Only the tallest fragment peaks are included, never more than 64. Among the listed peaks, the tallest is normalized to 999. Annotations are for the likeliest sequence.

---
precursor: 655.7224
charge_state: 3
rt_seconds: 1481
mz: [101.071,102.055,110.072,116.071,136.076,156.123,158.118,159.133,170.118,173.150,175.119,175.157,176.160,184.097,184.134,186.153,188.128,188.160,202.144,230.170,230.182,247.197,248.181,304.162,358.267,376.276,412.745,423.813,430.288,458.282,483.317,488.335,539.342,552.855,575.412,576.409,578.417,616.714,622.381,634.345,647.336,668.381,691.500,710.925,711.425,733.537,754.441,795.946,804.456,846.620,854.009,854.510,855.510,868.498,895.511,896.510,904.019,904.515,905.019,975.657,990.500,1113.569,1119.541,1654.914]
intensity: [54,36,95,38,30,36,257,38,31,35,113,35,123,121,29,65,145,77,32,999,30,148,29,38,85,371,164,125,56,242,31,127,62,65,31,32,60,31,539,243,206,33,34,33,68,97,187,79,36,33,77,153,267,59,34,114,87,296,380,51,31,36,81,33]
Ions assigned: 376.276 -> y1+ +K[+229.1629], 733.537 -> y2+ +K[+229.1629], 846.620 -> y3+ +I, 423.813 -> y3++, 975.657 -> y4+ +E, 488.335 -> y4++, 552.855 -> y5++ +E, 710.925 -> y8++ +STQ, 754.441 -> y9++ +S, 458.282 -> b1+ +[+229.1629]-K[+100.0160], 990.500 -> b6+, 1119.541 -> b7+ +E, 358.267 -> y1-H2O+, 430.288 -> a1+, 101.071 -> imm Q, 102.055 -> imm E, 230.170 -> tag ion
Putative peptide: [+229.1629]-K[+100.0160]SSTQEEIK[+229.1629]K[+229.1629] 90%
Molecular formula: C77[13C]12H152N17[15N]3O28
Precursor error: +2.8 ppm
Intensity explained: 36%
Backbone bonds with an ion: 7 of 9
Protein match: Cofilin-2 (Cfl2, P45591)
Residues: 22-31
Measured neutral mass: 1964.145 Da
Order not shown by the fragments: S3-Q5

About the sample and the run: The analysed material came from Mus musculus. Conditions of this sample: strain: C57BL/6 background; material: tibialis anterior muscle; health: mixed: healthy and Duchenne muscular dystrophy models; time: 16 weeks of age; multiplexed genotypes: wild type, mdx, mdx52 (3 mice each); fraction: IEF fraction 69. Digestion was done with trypsin. Spectra were recorded on Q Exactive using HCD fragmentation.